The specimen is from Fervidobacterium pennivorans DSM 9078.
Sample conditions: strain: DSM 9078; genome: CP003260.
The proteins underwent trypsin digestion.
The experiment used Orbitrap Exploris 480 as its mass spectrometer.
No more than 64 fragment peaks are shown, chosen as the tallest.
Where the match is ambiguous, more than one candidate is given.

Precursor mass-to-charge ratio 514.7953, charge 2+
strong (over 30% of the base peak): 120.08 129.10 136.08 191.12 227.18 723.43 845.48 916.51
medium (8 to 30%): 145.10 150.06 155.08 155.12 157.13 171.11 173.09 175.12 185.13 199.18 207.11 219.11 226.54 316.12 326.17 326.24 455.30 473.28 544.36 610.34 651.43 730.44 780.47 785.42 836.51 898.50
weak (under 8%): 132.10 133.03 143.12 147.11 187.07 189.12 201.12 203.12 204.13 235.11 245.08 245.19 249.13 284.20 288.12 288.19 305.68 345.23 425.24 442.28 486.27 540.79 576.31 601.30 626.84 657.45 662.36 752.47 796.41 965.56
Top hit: KVNLPVEVM [65%]
Interpreted peaks: 150.06 = y(1), 249.13 = y(2), 455.30 = b(4), 651.43 = b(6), 752.47 = a(7), 780.47 = b(7)